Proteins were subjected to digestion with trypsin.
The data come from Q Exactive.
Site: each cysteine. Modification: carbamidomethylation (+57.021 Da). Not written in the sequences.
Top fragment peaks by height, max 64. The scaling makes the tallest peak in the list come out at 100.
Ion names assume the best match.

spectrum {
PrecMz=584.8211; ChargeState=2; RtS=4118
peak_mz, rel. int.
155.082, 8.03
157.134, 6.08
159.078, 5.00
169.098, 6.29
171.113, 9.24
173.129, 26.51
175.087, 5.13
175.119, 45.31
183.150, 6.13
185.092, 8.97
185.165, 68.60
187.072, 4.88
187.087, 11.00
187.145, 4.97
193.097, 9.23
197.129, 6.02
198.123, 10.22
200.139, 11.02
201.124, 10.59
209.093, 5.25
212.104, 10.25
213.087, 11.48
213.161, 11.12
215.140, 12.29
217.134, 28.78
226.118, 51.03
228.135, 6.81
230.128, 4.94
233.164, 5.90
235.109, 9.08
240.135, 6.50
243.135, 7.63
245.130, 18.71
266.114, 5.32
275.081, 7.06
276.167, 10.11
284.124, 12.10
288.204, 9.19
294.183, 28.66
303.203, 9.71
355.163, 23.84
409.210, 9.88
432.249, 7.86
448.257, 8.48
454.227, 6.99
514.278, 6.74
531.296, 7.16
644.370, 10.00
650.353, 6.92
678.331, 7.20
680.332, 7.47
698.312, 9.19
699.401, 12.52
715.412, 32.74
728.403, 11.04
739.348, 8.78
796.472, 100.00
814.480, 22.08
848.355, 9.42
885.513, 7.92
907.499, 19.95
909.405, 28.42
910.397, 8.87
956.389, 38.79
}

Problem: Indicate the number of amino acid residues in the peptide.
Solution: It has 12 residues.

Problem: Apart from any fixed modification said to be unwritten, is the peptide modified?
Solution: Modifications to report: none.

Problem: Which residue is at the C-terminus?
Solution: R = arginine.

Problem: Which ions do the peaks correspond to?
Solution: y1 +R (175.119), y2 +I (288.204), y5 +GGE (531.296), y6 +L (644.370), y7 +A (715.412), y8 +V (814.480), y9 +A (885.513), b2 +DP (213.087), b3 +A (284.124), b4 +A (355.163), b5 +V (454.227), y8-H2O (796.472), b3-H2O (266.114), a2 (185.092), LGG internal (228.135), PAA internal (240.135)

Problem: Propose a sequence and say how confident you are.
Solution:
1. DPAAVALGGEIR (confident)

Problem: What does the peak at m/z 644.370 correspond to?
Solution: m/z 644.370 = y6; the last 6 residues (LGGEIR), charge 1+.